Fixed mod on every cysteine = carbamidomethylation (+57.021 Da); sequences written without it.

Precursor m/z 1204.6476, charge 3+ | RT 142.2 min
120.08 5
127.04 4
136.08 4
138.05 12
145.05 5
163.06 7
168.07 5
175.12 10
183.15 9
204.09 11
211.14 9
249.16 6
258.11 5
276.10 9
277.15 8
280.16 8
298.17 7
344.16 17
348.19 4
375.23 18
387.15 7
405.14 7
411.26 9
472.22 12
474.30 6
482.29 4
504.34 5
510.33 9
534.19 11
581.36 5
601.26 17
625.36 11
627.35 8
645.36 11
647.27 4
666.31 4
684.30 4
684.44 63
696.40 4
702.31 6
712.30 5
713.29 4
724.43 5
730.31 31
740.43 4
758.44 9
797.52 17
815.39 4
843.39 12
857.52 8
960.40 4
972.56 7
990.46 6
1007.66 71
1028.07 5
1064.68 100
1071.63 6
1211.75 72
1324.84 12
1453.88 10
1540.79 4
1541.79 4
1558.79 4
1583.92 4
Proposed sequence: YIAPTVLVDVQETEPVM[+15.9949]QEEIFGPILPLVTVR
Probability correct: 99%
Lower-ranked matches: none found
Modified residues: oxidation on M17
Formula: C166H267N37O50S
Calculated monoisotopic mass: 3610.9208 Da
Precursor mass error: +0.0 ppm
Bond coverage: 16 of 31
Neutral mass: 3610.921 Da
Stretches of unproven order: Y1-I2, P4-V6, D9-E14, P15-E19, P24-I25, P27-L28, T30-V31
Fragment annotation:
ion	m/z
y1	175.12
y3	375.23
y4	474.30
y6	684.44
y7	797.52
y9	1007.66
y9^2	504.34
y10	1064.68
y11	1211.75
y12	1324.84
y13	1453.88
b2	277.15
b3	348.19
b6	645.36
b7	758.44
b8	857.52
b14	1558.79
b6-18	627.35
b7-18	740.43
b14-18	1540.79
a2	249.16
int(PI-28)	183.15
int(PI)	211.14
int(QE)	258.11
int(M[+15.9949]Q)	276.10
int(PTV-18)	280.16
int(PTV)	298.17
int(PVM[+15.9949])	344.16
int(QEE)	387.15
int(M[+15.9949]QE)	405.14
int(PTVL)	411.26
int(PVM[+15.9949]Q)	472.22
int(PTVLV)	510.33
int(M[+15.9949]QEE)	534.19
int(PVM[+15.9949]QE)	601.26
int(PTVLVD)	625.36
int(PVM[+15.9949]QEE)	730.31
imm. F	120.08
imm. Y	136.08
b14-18 13C	1541.79

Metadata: The biological material was derived from Mus musculus. Recorded for this sample: genotype: wild type; material: bladder; extract: integral membrane fraction (carbonate-extracted); time: adult. Protease used: trypsin.